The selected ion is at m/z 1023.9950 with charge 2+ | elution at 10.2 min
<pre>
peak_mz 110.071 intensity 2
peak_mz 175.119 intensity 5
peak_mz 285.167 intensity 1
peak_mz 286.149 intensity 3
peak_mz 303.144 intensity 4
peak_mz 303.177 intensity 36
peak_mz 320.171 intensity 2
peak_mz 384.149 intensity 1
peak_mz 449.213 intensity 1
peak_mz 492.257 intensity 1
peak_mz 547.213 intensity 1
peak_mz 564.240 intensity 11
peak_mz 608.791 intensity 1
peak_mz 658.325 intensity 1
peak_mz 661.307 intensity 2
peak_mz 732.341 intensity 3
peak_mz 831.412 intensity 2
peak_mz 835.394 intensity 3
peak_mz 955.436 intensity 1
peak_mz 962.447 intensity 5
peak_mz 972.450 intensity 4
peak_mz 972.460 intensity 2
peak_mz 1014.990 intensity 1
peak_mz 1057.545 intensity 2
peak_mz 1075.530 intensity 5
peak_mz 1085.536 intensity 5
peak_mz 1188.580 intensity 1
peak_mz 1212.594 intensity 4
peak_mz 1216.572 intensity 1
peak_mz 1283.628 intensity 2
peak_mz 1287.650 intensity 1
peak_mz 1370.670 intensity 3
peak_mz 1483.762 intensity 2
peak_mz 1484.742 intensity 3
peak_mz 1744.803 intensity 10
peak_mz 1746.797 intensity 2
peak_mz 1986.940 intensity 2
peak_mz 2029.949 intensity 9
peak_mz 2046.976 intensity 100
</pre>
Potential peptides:
* YREDLSAHLMVAGWDQR: 99%
Modifications: none | Elemental formula: C89H135N27O27S | Calculated mass: 2045.9741 Da | Matched intensity: 91% | Residues whose order the peaks leave open: Y1-R2, G13-D15
Identified fragments:
imm H: 110.07
y1: 175.12
y2-H2O: 285.17
y2-NH3: 286.15
b2-NH3: 303.14
y2: 303.18
b2: 320.17
b3: 449.21
b4-NH3: 547.21
b4: 564.24
b10++: 608.79
b11++: 658.33
y5: 661.31
y6: 732.34
y7: 831.41
b7: 835.39
b8-NH3: 955.44
y8: 962.45
b8: 972.45
precursor-H2O++: 1014.99
a9: 1057.55
y9: 1075.53
b9: 1085.54
a10: 1188.58
y10: 1212.59
b10: 1216.57
y11: 1283.63
y12: 1370.67
b15: 1744.80
precursor: 2046.98

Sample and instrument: Recorded for this sample: material: cells. Enzyme: trypsin. Mass spectrometer used: Orbitrap Fusion Lumos.